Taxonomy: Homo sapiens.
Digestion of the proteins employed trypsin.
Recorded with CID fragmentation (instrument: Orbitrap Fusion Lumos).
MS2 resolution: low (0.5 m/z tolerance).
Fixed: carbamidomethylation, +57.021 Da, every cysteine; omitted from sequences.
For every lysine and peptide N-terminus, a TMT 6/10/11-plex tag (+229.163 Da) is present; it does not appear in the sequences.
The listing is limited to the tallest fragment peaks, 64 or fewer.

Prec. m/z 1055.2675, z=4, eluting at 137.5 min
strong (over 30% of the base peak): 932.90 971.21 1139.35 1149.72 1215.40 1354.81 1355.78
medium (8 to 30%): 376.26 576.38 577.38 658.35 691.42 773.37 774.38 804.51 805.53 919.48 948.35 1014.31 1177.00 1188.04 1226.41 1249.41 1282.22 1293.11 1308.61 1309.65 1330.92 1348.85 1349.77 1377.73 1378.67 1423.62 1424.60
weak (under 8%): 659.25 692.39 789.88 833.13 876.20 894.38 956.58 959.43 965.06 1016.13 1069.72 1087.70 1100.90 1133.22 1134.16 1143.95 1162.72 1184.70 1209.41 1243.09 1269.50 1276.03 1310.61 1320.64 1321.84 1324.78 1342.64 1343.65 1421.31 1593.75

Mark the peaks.
m/z 376.26: y1
m/z 576.38: y3
m/z 691.42: y4
m/z 804.51: y5
m/z 919.48: y6
m/z 1308.61: y9
m/z 1423.62: y10
m/z 1421.31: y18^2+
m/z 1149.72: y23^3+
m/z 658.35: b4
m/z 773.37: b5
m/z 959.43: b6
m/z 1593.75: b12
m/z 932.90: b18^3+
m/z 971.21: b19^3+
m/z 1377.73: y17^2+ or b10
m/z 577.38: y3 13C
m/z 659.25: b4 13C
m/z 692.39: y4 13C
m/z 774.38: b5 13C
m/z 805.53: y5 13C
m/z 1309.65: y9 13C
m/z 1424.60: y10 13C

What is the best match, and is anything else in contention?
1. LAEDDWTGMESEEENKKDDEEMDIDTVK (secure)